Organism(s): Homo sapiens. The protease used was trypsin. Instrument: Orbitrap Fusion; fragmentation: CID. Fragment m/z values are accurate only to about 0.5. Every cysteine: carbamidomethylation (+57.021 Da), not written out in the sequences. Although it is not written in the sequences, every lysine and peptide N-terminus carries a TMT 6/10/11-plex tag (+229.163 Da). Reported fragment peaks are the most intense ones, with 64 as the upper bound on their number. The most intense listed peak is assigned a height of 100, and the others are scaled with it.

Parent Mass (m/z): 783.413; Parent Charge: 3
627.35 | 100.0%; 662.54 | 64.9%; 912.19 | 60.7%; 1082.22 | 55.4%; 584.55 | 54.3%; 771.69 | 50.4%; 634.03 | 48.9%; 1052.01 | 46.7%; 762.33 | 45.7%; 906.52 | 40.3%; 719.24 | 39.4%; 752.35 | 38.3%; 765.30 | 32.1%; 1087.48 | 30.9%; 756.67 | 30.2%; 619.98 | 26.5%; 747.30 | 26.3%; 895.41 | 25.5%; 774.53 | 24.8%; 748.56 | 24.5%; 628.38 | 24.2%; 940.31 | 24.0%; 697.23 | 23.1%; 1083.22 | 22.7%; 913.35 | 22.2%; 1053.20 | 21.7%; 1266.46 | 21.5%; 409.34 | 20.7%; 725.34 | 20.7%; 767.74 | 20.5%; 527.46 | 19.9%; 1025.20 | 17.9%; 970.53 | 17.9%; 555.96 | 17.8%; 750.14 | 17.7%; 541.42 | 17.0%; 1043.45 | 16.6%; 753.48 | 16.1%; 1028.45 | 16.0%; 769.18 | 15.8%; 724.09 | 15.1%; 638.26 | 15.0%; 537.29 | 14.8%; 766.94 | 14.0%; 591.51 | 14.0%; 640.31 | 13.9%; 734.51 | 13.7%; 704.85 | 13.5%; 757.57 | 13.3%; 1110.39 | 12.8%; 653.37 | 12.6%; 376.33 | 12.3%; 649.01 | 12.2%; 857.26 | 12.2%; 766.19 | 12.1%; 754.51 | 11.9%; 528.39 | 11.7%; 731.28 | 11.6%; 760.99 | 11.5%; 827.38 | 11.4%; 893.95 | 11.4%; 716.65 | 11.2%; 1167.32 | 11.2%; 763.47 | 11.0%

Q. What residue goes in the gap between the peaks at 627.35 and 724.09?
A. The gap amounts to 96.74; the matching residue is proline (P) at residue mass 97.05.

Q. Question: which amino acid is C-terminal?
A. It is arginine (R).

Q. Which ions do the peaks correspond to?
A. 537.29 (y(4)), 638.26 (y(5) +T), 752.35 (y(6) +N), 912.19 (y(7) +C), 1025.20 (y(8) +L), 1082.22 (y(9) +G), 591.51 (y(10) 2+ +V), 704.85 (y(13) 2+ +LGG), 769.18 (y(14) 2+ +E), 627.35 (b(4)), 724.09 (b(5) +P), 940.31 (b(7) +SE), 1110.39 (b(9) +LG), 1167.32 (b(10) +G), 584.55 (b(10) 2+), 1266.46 (b(11) +V), 634.03 (b(11) 2+), 662.54 (b(12) 2+ +G), 719.24 (b(13) 2+ +L), 906.52 (b(16) 2+ +CNT), 970.53 (b(17) 2+ +Q), 1052.01 (b(18) 2+ +Y), 1087.48 (b(19) 2+ +A), 653.37 (b(12)-H2O 2+), 628.38 (b(4) isotope), 753.48 (y(6) isotope), 913.35 (y(7) isotope), 1083.22 (y(9) isotope)

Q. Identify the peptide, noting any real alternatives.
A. GLQVPSELGGVGLCNTQYAR, confident

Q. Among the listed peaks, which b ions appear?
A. b4, b5, b7, b9, b10, b11, b12, b13, b16, b17, b18 and b19.

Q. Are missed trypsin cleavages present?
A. None present.

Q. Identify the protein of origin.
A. Very long-chain specific acyl-CoA dehydrogenase, mitochondrial (ACADVL, P49748), residues 143 to 162.

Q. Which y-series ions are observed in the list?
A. y4, y5, y6, y7, y8, y9, y10, y13 and y14.